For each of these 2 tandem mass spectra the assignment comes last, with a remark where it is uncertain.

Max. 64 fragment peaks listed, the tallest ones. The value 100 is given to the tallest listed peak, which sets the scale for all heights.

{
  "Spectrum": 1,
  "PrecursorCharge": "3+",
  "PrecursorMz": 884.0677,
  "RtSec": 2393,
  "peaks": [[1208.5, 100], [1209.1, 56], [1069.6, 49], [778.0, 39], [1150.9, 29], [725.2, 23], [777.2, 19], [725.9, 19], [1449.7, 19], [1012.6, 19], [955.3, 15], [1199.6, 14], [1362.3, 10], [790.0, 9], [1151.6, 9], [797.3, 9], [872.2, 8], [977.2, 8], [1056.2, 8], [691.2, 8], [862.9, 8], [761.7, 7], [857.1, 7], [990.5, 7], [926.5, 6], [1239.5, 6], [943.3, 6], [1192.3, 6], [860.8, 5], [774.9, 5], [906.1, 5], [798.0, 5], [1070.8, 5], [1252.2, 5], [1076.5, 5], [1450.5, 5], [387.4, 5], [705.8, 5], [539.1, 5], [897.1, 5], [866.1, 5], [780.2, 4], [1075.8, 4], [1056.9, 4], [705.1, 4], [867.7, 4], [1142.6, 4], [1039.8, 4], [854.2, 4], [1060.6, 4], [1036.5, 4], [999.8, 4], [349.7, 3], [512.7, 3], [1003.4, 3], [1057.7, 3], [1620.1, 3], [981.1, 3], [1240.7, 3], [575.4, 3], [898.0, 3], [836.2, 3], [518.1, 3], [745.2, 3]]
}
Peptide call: SFDYNDDSLALHTDLYQINM[Oxidation]MK
Posterior probability: 50%
Other possibilities: SFDYNDDSLALHTDLYQINMM[Oxidation]K (prob. 50%)
Labelled peaks (best match):
m/z 539.1: y4
m/z 943.3: y7
m/z 797.3: y13++
m/z 955.3: y16++
m/z 1012.6: y17++
m/z 1069.6: y18++
m/z 1150.9: y19++
m/z 1208.5: y20++
m/z 1199.6: y20-H2O++
m/z 725.2: b6-NH3
m/z 1056.2: b18++ or y8

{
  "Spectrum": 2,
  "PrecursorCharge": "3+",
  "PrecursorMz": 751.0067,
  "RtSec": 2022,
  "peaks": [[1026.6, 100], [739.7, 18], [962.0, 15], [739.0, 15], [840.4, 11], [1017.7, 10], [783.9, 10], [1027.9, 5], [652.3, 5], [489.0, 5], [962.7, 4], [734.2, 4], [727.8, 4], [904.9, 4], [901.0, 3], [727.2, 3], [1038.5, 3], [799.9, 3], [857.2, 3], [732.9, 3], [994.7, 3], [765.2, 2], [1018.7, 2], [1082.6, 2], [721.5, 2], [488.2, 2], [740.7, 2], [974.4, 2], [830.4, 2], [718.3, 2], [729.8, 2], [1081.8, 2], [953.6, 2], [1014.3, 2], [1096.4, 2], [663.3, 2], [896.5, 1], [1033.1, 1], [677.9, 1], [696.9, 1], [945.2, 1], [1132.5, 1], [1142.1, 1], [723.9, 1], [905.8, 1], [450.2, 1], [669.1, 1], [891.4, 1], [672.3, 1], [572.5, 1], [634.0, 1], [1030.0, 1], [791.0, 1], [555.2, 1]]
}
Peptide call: AQENEIIQAMEDNDDM[Oxidation]KLK
Posterior probability: 60%
Other possibilities: AQENEIIQAM[Oxidation]EDNDDMKLK (prob. 30%)
Labelled peaks (best match):
m/z 765.2: y6
m/z 783.9: y13++
m/z 840.4: y14++
m/z 904.9: y15++
m/z 962.0: y16++
m/z 1026.6: y17++
m/z 1017.7: y17-H2O++

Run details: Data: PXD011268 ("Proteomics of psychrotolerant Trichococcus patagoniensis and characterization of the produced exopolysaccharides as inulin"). Taxon: Trichococcus patagoniensis. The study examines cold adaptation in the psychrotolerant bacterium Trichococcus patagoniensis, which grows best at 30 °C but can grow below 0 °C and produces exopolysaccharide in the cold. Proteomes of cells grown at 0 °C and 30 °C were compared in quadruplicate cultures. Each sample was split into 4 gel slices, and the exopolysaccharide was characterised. Recorded for this sample: strain: DSM 18806T; material: cells; treatment: growth at 30 °C; extract: French press lysate, in-gel tryptic digest; fraction: gel slice b. Digestion: trypsin. MS/MS on LTQ Orbitrap, fragmentation by CID. Low-resolution MS/MS; allow 0.5 m/z on fragment masses.